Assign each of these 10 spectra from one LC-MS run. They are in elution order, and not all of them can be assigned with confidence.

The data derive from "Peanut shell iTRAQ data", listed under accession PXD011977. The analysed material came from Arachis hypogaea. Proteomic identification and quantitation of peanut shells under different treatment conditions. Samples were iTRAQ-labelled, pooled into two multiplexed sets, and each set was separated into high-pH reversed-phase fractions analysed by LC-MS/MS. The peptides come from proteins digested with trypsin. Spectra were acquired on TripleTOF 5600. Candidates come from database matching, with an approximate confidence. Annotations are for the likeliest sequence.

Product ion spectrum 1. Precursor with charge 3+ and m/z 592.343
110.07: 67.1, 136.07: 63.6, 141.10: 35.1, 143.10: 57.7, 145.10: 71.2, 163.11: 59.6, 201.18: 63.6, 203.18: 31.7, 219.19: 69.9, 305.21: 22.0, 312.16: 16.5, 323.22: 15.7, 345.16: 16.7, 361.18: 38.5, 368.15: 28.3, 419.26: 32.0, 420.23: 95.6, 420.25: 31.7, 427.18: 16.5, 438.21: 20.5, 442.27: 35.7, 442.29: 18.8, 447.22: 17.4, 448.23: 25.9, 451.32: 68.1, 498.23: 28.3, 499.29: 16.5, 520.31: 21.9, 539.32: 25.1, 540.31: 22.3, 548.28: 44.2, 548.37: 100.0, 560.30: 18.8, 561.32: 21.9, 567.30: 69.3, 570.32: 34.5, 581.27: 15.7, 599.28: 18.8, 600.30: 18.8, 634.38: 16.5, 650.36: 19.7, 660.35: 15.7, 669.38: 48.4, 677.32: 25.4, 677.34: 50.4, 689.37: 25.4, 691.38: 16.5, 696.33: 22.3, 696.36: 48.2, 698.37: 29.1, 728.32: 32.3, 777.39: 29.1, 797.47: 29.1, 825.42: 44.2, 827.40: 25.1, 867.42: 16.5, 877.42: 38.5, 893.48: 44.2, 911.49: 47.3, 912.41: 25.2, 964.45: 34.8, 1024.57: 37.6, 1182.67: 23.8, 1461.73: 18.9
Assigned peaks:
ion	m/z
y2	548.37
y1	451.32
immonium H	110.07
b5	911.49
b5-H2O	893.48
b6	1024.57
b1	442.27
b2	570.32
b4	797.47
b7-H2O²⁺	539.32
Candidate peptides: {"[iTRAQ8plex]-HQVQNLAMPK[iTRAQ8plex] with an M+1 precursor": 0.85, "other": 0.15}

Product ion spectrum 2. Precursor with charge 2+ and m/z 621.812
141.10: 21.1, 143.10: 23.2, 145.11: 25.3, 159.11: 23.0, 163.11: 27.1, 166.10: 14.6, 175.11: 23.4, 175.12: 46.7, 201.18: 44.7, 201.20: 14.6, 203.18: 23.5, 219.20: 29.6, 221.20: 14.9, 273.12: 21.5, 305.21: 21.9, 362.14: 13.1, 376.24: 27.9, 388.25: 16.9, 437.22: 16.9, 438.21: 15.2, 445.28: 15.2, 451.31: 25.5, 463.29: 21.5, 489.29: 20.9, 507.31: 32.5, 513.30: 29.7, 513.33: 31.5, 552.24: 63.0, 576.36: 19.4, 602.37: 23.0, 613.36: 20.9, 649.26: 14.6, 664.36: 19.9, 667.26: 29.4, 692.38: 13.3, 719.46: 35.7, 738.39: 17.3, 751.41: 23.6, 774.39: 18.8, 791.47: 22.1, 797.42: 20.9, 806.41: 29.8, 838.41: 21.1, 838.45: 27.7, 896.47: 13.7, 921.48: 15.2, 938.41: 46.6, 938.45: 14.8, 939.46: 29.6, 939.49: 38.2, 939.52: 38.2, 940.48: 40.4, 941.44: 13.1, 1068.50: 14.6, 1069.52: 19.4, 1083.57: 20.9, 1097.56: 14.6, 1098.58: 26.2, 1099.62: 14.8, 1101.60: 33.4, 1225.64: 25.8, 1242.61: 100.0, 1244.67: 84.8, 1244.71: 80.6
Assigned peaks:
ion	m/z
y4	552.24
y1	175.12
b5	806.41
y5	667.26
intact tag	305.21
y2-NH3	273.12
b3	576.36
y3	437.22
b2-H2O	445.28
y5-H2O	649.26
b7	1068.50
Candidate peptides: {"[iTRAQ8plex]-ASLN[Deamidated]DFDR": 0.95}

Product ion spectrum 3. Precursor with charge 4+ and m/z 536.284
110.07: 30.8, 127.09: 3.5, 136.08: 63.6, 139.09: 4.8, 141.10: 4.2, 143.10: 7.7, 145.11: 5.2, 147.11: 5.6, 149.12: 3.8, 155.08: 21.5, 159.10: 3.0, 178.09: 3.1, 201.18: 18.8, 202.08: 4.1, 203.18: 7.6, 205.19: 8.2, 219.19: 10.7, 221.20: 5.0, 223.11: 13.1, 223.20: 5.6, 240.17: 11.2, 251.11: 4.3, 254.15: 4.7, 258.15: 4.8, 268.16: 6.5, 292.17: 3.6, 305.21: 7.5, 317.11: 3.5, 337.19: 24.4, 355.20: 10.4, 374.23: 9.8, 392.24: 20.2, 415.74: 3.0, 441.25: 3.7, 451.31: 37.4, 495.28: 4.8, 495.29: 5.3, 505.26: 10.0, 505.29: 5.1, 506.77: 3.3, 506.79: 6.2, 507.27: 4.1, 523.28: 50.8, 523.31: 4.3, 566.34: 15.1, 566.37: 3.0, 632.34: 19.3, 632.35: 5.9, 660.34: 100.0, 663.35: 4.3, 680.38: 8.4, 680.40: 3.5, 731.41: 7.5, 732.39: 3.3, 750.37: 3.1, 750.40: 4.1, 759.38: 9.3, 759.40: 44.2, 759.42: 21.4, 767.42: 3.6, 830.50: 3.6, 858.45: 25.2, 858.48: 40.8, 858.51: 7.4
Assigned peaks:
ion	m/z
b3	660.34
immonium Y	136.08
b2	523.28
b4	759.40
b5	858.48
y1	451.31
immonium H	110.07
b1	392.24
y2	566.34
b2-H2O	505.26
y3	680.38
intact tag	305.21
a4	731.41
internal-PGI	268.16
b7²⁺	506.79
a3	632.35
a2	495.29
internal-VPG	254.15
y3-NH3	663.35
y4-NH3	750.40
internal-SN	202.08
y4	767.42
Candidate peptides: {"[iTRAQ8plex]-SMHVVPGISYSNDK[iTRAQ8plex]": 0.99}

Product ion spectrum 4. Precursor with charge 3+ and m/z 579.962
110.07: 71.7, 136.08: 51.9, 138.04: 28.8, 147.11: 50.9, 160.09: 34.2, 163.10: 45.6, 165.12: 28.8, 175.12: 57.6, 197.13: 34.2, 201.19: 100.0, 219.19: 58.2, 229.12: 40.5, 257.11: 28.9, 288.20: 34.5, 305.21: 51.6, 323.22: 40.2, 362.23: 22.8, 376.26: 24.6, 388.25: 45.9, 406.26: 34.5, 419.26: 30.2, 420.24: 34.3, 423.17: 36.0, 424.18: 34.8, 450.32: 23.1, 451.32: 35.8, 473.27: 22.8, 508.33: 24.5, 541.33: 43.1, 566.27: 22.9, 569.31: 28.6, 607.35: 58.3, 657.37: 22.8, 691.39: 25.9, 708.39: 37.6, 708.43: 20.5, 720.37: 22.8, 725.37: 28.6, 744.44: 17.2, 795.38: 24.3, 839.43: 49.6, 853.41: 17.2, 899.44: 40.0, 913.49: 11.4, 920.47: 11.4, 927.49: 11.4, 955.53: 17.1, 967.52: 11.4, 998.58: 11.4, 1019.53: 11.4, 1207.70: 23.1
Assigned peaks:
ion	m/z
y5	607.35
y1	175.12
immonium Y	136.08
intact tag	305.21
y7	839.43
a2	541.33
b5	899.44
y6	708.39
y2	288.20
b1	406.26
b2	569.31
y8	967.52
Candidate peptides: {"[iTRAQ8plex]-TYSN[Deamidated]QMTFATIR": 0.55, "[iTRAQ8plex]-TYSNQ[Deamidated]MTFATIR": 0.30}

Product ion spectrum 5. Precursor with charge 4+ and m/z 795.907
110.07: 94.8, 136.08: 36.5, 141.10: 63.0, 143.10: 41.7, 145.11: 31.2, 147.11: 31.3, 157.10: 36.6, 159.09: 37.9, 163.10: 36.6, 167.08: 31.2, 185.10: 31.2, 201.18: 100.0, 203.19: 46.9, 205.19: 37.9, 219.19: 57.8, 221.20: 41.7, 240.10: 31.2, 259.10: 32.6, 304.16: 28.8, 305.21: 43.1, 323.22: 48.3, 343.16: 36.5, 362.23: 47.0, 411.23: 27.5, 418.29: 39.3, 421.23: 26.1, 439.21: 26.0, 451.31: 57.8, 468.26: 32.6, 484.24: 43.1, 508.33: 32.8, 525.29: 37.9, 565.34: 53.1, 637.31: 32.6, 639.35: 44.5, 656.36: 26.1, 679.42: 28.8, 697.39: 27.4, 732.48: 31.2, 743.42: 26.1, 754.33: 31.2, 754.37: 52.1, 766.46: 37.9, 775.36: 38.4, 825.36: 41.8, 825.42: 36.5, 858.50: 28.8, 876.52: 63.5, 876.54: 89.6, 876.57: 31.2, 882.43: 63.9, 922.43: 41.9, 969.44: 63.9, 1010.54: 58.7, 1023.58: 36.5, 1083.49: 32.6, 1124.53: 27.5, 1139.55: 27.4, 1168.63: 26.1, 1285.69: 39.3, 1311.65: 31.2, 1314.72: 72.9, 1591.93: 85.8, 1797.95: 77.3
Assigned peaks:
ion	m/z
immonium H	110.07
y6	876.54
y15	1797.95
y10	1314.72
b7	882.43
b8	969.44
y1	451.31
b5	754.37
b1	362.23
b4	639.35
internal-PSIAD	484.24
b2	525.29
immonium Y	136.08
b6	825.42
y2	508.33
internal-PGHFPT	637.31
b9	1083.49
Candidate peptides: {"[iTRAQ8plex]-GYGGN[Deamidated]AGSNTQAPSIADPGHFPTLGGK[iTRAQ8plex]": 0.95}

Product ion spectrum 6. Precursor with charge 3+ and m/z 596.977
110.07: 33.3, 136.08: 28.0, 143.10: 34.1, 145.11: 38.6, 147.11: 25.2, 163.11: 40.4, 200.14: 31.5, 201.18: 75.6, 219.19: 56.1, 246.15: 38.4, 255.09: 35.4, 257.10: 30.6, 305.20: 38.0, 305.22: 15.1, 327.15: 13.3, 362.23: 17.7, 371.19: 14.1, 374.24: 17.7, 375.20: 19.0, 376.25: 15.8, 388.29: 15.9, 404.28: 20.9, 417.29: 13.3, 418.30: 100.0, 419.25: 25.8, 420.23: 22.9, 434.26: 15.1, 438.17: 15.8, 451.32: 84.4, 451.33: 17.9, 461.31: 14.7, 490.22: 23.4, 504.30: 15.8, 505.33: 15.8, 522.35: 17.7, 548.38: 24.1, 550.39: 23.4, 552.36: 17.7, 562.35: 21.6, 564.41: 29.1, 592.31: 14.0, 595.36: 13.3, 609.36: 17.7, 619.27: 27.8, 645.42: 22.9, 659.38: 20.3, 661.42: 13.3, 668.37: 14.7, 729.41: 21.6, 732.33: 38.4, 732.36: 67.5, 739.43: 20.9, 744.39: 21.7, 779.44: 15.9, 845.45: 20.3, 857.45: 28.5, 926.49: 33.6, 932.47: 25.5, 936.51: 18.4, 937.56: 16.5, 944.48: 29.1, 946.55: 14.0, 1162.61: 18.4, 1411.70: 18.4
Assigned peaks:
ion	m/z
b1	418.30
y6	732.36
y2	246.15
b6-H2O	926.49
b6	944.48
b5	857.45
y5	619.27
y8	932.47
y4	490.22
b4	729.41
y7	845.45
y3	375.20
Candidate peptides: {"[iTRAQ8plex]-IVD[Dehydrated]DQSILEDEAR": 0.45, "[iTRAQ8plex]-IVDD[Dehydrated]QSILEDEAR": 0.45}

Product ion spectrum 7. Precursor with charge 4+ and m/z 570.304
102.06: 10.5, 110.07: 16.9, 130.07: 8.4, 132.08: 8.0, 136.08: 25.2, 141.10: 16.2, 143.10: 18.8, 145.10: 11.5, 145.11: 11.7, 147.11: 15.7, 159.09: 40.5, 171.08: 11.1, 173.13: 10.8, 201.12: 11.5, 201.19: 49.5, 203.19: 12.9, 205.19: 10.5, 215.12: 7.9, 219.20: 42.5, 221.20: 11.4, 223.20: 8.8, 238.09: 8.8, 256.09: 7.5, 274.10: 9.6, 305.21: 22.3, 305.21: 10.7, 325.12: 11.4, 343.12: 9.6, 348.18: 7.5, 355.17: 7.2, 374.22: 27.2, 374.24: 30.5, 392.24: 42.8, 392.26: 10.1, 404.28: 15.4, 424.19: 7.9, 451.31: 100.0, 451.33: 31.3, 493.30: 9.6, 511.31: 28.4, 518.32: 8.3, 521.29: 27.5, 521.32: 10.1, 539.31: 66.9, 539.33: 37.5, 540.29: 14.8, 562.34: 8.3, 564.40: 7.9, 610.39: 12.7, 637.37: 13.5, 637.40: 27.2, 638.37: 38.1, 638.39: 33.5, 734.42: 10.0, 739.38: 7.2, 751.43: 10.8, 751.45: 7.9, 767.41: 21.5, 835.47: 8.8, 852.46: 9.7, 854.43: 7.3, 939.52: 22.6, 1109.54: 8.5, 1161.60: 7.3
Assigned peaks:
ion	m/z
y1	451.31
b2	539.31
b1	392.24
immonium W	159.09
b3	638.39
a2	511.31
b2-H2O	521.29
y2	637.40
y5	939.52
intact tag	305.21
a3	610.39
y3-NH3	734.42
internal-N[Deamidated]GT	274.10
y4-NH3	835.47
b8-H2O	1109.54
y3	751.45
Candidate peptides: {"[iTRAQ8plex]-SFVESN[Deamidated]GTVLSTNWK[iTRAQ8plex]": 0.85, "other": 0.15}

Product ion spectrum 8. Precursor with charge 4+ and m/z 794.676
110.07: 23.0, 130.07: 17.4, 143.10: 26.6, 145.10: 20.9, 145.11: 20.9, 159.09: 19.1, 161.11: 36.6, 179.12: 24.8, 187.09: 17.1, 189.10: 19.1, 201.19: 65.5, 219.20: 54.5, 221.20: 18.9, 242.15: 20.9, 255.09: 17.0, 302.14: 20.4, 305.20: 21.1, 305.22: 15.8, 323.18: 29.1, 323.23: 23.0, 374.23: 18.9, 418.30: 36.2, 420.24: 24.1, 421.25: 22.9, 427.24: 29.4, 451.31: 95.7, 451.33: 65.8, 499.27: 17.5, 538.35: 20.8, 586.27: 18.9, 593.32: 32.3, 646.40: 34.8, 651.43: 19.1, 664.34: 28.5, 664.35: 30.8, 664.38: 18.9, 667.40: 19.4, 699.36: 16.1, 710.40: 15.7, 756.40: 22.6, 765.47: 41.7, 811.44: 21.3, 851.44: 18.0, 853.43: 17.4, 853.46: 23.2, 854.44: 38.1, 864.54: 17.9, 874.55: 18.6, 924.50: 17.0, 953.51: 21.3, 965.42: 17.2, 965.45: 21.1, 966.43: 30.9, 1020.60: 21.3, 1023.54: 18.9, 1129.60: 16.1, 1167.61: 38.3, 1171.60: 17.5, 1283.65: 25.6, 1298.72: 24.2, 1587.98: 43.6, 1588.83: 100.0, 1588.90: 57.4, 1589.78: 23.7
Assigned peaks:
ion	m/z
y8²⁺	427.24
y8	853.46
y7	756.40
b3	242.15
immonium W	159.09
y10	1023.54
b5	499.27
y9	924.50
Candidate peptides: {"AAVAWEPNK[iTRAQ8plex]PLSIEDVQVAPPQAGEVR": 0.60, "other": 0.40}

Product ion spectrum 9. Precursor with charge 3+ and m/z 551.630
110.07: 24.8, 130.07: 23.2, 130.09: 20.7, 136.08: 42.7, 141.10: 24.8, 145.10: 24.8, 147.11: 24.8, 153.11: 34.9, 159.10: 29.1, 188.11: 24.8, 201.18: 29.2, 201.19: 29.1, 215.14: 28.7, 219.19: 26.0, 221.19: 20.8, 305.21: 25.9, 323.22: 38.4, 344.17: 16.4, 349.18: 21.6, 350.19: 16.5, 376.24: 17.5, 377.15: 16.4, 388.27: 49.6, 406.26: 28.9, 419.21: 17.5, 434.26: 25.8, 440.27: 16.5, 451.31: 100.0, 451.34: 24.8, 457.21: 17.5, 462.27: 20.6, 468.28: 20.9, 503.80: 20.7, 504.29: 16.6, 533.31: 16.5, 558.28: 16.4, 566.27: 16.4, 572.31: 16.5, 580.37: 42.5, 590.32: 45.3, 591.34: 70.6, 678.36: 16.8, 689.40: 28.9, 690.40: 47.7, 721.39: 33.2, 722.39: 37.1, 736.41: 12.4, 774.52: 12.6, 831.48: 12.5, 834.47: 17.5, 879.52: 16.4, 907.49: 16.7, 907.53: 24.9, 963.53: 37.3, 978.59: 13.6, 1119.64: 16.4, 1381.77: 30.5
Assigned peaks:
ion	m/z
y6	590.32
b3 M+1	722.39
b3	721.39
b1	406.26
y7	689.40
intact tag	305.21
y3	349.18
y4	462.27
b4	834.47
y5	533.31
y6-H2O	572.31
Candidate peptides: {"[iTRAQ8plex]-TWELEVGALSSR with an M+1 precursor": 0.99}

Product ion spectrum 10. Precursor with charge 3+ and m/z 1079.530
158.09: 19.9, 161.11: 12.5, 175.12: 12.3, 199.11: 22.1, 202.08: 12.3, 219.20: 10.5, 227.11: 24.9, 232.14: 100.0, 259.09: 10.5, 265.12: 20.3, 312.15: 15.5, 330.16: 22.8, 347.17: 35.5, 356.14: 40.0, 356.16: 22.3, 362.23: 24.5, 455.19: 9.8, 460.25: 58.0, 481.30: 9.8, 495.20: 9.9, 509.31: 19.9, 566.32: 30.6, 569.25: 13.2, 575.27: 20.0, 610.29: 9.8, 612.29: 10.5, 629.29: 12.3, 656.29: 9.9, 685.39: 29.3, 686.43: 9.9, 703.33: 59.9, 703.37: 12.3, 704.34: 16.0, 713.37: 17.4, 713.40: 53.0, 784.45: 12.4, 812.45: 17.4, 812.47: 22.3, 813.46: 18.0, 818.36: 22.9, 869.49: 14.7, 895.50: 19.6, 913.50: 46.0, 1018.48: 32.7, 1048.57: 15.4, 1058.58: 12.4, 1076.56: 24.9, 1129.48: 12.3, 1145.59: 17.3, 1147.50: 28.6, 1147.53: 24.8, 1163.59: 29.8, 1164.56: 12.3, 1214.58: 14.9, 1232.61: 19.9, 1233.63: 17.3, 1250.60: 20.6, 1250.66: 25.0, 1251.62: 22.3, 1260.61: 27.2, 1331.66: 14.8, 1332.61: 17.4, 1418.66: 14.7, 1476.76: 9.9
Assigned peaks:
ion	m/z
y2	232.14
y7	703.33
y4	460.25
b4	713.40
b6	913.50
internal-PEE	356.14
y3	347.17
y10	1018.48
b3	566.32
b8	1163.59
y12	1260.61
b9	1250.66
b7	1076.56
y11	1147.53
b1	362.23
y8	818.36
internal-TY	265.12
b9-H2O	1232.61
y1-NH3	158.09
b2	509.31
b6-H2O	895.50
b5 M+1	813.46
b5	812.45
b8-H2O	1145.59
a7	1048.57
y13	1331.66
y14	1418.66
internal-PEEVN	569.25
b7-H2O	1058.58
y1	175.12
internal-NS	202.08
y6-NH3	629.29
internal-EE	259.09
internal-PEEVNS	656.29
b11	1476.76
a2	481.30
Candidate peptides: {"[iTRAQ8plex]-GFGFVTYSSPEEVNSAIESLDGADLN[Deamidated]GR": 0.90}